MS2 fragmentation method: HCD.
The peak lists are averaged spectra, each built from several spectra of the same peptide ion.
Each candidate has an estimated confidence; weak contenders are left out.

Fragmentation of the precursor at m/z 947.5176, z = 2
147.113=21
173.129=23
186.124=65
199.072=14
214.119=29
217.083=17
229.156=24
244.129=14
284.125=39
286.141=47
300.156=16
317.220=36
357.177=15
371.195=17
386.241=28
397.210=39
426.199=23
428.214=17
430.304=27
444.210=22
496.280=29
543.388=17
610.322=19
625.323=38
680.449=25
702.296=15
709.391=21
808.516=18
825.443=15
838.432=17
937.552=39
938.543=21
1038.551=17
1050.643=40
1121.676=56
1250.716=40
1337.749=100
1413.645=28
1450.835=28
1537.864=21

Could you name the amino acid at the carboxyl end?
Residue: lysine (K).

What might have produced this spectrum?
LGDASLSEALEQHLLGLK
Confidence: almost certain, 99%

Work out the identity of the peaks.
{"y1": 147.11, "int SE-H2O": 199.07, "int SE": 217.08, "b3": 286.14, "y3": 317.22, "b4": 357.18, "int LEQ": 371.20, "b5-H2O": 426.20, "y4": 430.30, "b5": 444.21, "y5": 543.39, "y6": 680.45, "y8": 937.55, "y8 13C": 938.54, "y9": 1050.64, "y10": 1121.68, "y11": 1250.72, "y12": 1337.75, "y13": 1450.84, "y14": 1537.86}

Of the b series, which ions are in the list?
b3, b4 and b5.

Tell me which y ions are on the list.
y1, y3, y4, y5, y6, y8, y9, y10, y11, y12, y13 and y14.

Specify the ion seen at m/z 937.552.
You are looking at y8 at m/z 937.552, which corresponds to the last 8 residues (EQHLLGLK), charge 1+.